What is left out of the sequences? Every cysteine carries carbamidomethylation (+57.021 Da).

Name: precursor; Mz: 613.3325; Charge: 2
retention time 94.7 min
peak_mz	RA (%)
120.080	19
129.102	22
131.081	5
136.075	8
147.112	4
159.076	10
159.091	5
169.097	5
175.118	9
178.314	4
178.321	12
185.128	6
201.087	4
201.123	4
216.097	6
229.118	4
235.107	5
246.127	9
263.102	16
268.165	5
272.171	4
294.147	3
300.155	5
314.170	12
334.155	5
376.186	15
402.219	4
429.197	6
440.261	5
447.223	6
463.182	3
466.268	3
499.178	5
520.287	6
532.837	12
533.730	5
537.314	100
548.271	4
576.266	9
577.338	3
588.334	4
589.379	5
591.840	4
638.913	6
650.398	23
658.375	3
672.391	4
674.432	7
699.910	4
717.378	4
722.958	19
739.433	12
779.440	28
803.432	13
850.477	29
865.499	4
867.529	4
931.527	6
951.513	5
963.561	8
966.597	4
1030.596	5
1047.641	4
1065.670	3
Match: FDLAEIPPAPR
Posterior probability: 0.99
Calculated mass: 1224.6503 Da
Precursor error: +0.1 ppm
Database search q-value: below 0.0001
Neutral mass: 1224.650 Da
Order not fixed by the main ion series: F1-D2, P8-A9
Fragment ions: 120.080 Imm-F, 169.097 internal-PA, 175.118 y(1), 185.128 internal-LA, 201.087 internal-AE, 201.123 internal-DL-CO, 229.118 internal-DL, 235.107 a(2), 263.102 b(2), 272.171 y(2), 300.155 internal-DLA, 314.170 internal-LAE, 376.186 b(3), 429.197 internal-DLAE, 440.261 y(4), 447.223 b(4), 520.287 y(5)-NH3, 537.314 y(5), 548.271 a(5), 576.266 b(5), 650.398 y(6), 779.440 y(7), 850.477 y(8), 963.561 y(9)

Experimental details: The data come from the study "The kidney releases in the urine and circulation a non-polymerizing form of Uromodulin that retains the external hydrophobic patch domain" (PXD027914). Sample conditions: organism: Homo sapiens; method: Orbitrap Fusion Lumos, trypsin digest, EThcD. Peptides were generated by digestion with trypsin. Dissociation method: HCD.